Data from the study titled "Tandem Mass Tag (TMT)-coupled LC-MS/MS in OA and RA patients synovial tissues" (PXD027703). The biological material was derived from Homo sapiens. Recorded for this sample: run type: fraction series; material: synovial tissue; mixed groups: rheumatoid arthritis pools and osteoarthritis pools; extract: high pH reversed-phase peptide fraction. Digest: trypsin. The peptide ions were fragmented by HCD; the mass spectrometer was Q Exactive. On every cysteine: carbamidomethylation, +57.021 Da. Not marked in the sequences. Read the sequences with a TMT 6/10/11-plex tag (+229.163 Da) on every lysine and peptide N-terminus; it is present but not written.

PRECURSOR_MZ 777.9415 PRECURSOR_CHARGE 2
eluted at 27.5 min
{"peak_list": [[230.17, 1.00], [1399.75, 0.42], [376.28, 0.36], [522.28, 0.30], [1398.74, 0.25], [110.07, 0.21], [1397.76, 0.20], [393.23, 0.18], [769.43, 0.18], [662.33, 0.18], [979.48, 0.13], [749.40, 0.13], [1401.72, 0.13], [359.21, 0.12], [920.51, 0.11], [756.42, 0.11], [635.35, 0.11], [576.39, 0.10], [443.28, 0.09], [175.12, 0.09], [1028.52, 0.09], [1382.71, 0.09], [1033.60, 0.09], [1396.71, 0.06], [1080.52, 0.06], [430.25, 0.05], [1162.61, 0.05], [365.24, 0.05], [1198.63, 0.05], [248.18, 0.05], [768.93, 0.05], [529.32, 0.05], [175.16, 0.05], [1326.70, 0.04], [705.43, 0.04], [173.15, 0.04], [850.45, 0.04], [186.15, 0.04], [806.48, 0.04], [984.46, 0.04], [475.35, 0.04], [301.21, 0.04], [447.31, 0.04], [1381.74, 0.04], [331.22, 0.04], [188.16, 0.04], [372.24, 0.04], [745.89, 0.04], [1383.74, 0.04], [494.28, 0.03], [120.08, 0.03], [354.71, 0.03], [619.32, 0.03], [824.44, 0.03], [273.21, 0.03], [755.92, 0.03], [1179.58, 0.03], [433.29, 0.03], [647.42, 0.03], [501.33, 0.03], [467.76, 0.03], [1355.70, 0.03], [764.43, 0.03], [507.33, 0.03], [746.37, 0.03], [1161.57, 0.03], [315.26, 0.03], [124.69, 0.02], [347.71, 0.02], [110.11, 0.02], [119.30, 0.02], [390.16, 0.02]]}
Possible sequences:
1. YELNTETVK: 99%
Calculated mass: 1553.8707 Da | Mass error: -1.4 ppm | Bond coverage: 8 of 8 | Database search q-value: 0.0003
Peak assignments:
mz,ion
376.28,y1
475.35,y2
576.39,y3
705.43,y4
806.48,y5
920.51,y6
1033.60,y7
393.23,b1
522.28,b2
635.35,b3
749.40,b4
850.45,b5
979.48,b6
1080.52,b7
365.24,a1
494.28,a2
768.93,parent-H2O^2
769.43,parent-NH3^2
230.17,intact tag